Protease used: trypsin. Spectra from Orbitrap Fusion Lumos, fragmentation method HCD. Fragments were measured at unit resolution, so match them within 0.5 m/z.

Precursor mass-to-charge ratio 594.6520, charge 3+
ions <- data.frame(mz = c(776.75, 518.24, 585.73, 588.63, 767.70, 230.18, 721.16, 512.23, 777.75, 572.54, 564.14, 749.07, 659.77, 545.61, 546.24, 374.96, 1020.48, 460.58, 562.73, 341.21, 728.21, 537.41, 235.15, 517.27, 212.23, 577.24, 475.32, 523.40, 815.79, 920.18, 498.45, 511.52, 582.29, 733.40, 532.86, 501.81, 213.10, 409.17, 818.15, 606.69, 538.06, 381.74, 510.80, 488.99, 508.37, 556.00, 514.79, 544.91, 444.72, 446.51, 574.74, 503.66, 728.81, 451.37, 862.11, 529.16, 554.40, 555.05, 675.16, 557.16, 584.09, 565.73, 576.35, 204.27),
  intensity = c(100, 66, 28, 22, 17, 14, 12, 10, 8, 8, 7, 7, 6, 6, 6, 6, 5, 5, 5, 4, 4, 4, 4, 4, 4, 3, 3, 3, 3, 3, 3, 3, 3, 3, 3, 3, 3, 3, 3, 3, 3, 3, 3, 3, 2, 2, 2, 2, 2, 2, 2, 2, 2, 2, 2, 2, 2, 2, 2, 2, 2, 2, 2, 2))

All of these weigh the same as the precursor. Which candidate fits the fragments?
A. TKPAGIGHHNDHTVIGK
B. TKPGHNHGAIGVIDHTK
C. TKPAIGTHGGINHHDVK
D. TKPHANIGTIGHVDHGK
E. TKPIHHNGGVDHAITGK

Which one? D, TKPHANIGTIGHVDHGK.

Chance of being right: 99%
Annotation: 204.27 [y2 +GK] | 341.21 [y3 +H] | 1020.48 [y10] | 510.80 [y10²⁺] | 776.75 [y15²⁺] | 230.18 [b2 +TK] | 721.16 [b14²⁺] | 518.24 [y15³⁺ or b5-NH3] | 588.63 [p-H2O³⁺]